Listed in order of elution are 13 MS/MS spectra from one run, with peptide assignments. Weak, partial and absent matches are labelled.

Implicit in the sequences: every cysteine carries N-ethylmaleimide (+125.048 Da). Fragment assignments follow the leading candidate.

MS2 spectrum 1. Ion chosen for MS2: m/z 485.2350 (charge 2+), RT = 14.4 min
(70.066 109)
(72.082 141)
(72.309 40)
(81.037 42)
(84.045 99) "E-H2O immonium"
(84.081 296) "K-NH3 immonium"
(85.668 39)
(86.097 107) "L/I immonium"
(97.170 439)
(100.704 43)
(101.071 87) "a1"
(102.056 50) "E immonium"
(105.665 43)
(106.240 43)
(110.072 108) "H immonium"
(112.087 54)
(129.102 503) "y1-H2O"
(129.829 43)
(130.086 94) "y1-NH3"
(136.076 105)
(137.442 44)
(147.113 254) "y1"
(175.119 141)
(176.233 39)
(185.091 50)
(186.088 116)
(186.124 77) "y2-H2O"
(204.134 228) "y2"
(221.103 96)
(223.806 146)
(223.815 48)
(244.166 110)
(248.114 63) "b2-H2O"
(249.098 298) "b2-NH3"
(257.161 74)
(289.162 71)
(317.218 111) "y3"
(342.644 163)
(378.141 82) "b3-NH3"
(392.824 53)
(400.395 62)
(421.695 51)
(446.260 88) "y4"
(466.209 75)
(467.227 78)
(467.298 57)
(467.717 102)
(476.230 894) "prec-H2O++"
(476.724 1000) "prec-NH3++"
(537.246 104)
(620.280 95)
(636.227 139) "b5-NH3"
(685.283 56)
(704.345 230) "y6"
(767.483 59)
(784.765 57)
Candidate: QHEEELGK 95%

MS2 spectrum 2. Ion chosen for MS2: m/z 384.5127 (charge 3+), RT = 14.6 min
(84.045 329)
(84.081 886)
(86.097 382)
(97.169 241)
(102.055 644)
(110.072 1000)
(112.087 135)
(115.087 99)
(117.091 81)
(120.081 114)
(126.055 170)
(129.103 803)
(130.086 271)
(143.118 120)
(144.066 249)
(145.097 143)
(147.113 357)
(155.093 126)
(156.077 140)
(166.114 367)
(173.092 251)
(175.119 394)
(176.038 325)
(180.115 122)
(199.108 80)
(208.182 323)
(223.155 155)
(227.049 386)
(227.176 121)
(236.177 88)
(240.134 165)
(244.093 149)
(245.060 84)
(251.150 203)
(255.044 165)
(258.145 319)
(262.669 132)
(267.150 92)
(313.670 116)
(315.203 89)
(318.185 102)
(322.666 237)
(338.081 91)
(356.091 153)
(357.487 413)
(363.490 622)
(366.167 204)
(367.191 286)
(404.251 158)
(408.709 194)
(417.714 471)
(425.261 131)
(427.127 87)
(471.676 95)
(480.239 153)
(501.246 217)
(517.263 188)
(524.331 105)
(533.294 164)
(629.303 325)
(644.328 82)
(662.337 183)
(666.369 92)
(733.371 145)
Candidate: unidentified

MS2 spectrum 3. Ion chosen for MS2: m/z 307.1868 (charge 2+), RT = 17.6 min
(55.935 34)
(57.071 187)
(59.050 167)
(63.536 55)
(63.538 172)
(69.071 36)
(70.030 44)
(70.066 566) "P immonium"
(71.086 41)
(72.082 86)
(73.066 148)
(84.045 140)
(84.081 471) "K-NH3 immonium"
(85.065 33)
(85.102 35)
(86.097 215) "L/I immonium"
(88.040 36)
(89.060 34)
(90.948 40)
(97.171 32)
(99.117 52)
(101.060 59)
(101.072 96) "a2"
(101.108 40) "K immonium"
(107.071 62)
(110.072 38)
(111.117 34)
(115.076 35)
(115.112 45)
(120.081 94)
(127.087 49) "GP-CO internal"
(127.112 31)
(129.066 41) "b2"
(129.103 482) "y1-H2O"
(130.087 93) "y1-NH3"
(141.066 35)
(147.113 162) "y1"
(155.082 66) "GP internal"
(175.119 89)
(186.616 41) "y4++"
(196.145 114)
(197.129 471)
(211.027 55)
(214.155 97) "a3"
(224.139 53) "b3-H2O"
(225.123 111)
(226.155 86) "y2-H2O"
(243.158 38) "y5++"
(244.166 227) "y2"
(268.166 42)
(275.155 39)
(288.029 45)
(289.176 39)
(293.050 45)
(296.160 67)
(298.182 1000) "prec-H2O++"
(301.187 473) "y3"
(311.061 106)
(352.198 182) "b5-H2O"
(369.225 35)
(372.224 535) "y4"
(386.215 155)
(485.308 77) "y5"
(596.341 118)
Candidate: AGLAGPK 80%

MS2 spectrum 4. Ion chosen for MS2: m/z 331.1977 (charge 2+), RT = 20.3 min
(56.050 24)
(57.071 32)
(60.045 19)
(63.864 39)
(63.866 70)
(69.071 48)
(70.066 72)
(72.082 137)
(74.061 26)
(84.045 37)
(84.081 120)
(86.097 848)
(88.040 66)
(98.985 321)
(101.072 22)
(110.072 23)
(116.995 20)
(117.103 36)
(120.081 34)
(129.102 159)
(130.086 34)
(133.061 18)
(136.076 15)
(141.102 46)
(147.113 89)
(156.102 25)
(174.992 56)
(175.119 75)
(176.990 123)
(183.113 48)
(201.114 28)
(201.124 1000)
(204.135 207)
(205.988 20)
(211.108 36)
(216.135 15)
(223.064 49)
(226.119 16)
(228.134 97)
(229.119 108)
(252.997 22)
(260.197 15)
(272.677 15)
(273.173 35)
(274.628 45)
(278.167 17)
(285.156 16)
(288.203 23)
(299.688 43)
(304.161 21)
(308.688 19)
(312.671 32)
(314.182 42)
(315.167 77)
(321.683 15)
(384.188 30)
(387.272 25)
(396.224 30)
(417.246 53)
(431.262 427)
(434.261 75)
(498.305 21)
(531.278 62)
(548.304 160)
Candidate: no confident match

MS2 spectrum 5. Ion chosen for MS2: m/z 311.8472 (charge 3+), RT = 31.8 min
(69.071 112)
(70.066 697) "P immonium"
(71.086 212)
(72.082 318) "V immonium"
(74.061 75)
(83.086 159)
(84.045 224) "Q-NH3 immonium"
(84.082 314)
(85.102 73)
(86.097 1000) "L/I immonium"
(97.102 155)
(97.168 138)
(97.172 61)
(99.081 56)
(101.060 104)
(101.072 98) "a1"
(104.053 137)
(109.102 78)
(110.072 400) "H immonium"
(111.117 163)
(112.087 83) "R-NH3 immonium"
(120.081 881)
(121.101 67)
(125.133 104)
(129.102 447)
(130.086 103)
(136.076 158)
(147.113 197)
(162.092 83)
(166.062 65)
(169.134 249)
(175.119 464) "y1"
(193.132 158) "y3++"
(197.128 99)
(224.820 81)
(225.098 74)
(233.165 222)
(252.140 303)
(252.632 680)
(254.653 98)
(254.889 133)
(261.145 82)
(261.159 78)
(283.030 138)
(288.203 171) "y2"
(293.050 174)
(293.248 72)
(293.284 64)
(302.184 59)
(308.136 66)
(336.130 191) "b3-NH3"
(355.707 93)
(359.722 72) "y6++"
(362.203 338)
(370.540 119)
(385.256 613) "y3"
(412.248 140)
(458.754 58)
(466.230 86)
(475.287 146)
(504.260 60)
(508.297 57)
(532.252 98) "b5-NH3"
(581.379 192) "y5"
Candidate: QSHPVPLR 80%

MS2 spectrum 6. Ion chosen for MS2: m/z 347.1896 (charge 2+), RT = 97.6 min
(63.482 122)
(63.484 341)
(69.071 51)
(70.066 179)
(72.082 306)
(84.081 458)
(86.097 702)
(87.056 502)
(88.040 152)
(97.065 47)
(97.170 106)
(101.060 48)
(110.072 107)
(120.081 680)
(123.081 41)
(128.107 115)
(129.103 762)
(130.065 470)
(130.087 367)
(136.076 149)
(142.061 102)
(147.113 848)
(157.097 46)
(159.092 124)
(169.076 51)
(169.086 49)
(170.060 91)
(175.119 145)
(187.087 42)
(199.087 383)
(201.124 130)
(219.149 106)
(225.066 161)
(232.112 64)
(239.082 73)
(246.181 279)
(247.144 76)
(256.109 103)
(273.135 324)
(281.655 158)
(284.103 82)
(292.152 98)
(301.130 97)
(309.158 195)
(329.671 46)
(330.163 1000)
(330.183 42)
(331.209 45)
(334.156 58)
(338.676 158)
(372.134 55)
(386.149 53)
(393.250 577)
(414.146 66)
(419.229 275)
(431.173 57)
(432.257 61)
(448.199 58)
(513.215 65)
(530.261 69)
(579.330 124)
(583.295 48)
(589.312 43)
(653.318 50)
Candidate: no peptide assigned

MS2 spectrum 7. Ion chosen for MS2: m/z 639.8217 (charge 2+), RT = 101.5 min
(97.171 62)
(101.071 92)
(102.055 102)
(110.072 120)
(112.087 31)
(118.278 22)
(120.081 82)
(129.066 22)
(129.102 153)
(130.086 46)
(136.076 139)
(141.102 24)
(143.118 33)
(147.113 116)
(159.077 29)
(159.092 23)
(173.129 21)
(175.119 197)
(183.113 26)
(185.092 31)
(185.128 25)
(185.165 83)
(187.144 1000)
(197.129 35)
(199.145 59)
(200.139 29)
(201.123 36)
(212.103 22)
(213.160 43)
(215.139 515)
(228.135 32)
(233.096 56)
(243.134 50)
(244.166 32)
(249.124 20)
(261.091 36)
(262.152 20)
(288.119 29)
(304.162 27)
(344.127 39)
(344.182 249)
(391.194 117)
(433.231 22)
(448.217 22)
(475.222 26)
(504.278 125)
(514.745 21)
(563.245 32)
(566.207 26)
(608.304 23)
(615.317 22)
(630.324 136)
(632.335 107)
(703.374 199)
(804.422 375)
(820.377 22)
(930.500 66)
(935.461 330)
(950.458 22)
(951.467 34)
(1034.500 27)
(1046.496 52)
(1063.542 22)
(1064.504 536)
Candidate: none found

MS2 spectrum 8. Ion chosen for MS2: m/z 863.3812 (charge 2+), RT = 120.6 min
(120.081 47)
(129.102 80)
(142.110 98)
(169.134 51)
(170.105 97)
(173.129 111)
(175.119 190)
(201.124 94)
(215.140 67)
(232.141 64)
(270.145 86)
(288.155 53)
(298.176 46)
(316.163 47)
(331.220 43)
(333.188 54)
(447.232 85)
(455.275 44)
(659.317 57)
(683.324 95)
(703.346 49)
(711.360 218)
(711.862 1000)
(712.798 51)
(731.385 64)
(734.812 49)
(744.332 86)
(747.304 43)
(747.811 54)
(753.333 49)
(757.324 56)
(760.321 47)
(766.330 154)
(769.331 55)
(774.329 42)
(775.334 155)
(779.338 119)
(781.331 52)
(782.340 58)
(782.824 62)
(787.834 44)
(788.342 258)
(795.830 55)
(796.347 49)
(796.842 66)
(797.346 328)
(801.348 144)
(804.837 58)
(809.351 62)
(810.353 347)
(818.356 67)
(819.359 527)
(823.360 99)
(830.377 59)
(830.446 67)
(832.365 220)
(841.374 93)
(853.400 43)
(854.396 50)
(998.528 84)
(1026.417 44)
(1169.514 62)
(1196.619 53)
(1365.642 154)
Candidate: unassigned

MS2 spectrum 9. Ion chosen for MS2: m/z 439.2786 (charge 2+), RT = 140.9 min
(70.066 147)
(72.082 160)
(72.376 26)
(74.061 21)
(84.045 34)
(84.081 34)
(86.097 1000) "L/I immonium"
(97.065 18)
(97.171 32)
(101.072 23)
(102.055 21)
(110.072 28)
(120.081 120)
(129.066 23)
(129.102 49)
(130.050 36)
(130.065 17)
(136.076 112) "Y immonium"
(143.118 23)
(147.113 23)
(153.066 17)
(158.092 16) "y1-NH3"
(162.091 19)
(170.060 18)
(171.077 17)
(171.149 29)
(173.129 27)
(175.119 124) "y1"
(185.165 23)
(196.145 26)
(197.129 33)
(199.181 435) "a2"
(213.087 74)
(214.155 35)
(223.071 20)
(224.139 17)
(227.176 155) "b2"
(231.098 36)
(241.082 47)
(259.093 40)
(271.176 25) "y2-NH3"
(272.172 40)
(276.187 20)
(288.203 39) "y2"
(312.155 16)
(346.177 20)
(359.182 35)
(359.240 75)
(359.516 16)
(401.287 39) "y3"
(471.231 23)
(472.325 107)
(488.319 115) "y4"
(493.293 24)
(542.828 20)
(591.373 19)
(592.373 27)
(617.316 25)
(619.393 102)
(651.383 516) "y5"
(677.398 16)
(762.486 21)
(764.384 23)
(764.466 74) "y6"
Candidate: LLYSLLR 95%

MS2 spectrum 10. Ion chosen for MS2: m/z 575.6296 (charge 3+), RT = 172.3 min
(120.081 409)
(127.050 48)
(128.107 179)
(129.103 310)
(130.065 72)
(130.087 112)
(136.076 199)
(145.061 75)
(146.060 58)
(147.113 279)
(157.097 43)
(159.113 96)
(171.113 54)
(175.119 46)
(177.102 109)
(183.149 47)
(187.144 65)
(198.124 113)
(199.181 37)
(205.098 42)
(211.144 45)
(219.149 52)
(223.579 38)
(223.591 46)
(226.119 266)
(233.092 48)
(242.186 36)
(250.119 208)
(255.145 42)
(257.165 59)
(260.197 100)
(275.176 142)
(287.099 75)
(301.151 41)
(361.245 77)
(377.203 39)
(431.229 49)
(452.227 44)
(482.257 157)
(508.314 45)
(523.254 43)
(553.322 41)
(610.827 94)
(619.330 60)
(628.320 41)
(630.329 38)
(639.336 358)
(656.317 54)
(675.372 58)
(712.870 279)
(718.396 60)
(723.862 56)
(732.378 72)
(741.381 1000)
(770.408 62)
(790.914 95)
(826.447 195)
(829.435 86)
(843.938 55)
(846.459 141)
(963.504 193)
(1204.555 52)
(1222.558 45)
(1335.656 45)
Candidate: unknown

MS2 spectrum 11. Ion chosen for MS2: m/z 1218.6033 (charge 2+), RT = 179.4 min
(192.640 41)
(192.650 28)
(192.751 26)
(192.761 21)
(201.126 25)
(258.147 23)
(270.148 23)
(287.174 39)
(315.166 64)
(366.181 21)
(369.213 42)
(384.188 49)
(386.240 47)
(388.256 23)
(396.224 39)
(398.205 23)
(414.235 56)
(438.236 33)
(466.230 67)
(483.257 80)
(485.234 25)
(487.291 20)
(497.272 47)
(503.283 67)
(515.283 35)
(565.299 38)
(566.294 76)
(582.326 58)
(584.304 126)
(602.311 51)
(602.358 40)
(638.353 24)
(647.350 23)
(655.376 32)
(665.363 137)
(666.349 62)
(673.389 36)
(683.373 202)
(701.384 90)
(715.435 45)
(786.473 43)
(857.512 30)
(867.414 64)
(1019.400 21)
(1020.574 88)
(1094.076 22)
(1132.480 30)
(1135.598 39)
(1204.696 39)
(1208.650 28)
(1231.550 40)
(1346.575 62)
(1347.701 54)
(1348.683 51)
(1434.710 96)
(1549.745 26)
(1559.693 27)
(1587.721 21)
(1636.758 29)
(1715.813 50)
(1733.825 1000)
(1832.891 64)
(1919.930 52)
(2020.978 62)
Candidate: no peptide assigned

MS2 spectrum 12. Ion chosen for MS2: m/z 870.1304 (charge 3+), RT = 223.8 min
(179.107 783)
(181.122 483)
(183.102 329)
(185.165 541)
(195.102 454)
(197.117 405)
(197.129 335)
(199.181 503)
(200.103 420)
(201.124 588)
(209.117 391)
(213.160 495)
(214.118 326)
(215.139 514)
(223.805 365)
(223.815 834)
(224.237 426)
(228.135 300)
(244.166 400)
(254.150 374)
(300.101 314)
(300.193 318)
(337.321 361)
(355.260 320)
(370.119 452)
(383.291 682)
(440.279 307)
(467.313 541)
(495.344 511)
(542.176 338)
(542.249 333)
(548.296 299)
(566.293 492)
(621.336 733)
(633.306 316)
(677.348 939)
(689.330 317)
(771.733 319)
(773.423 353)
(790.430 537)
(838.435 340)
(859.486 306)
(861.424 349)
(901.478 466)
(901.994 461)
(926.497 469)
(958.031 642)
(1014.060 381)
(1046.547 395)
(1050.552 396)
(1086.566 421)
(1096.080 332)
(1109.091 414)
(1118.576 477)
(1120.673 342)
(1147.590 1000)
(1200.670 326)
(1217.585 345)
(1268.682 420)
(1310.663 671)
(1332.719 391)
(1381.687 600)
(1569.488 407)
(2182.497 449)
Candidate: none found

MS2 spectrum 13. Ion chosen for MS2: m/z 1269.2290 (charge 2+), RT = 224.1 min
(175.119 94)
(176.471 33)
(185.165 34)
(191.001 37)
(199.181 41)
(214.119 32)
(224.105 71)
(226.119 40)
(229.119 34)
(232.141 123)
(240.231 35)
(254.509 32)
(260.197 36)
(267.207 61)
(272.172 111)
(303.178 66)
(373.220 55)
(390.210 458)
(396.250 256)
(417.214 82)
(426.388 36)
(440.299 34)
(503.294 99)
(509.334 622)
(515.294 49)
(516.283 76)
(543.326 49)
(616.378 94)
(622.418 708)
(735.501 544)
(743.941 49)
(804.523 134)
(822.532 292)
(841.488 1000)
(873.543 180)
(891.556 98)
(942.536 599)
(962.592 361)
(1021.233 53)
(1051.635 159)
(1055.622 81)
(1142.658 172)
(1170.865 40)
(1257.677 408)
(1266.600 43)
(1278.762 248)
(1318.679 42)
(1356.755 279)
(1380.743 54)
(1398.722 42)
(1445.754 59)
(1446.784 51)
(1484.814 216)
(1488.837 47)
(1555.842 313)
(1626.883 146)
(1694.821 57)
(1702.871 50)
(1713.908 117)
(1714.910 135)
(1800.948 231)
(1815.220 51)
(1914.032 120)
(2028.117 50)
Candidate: unidentified

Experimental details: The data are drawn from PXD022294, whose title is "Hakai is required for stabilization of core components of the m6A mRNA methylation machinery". The sample under study is from Drosophila melanogaster. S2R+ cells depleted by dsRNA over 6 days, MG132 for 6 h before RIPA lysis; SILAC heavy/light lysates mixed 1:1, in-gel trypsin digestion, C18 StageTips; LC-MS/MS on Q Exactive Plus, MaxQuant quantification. Sample conditions: strain: S2R+; material: cells; genotype: control knockdown (lacZ dsRNA). The protease here was trypsin. Fragmentation: HCD; instrument: Q Exactive Plus.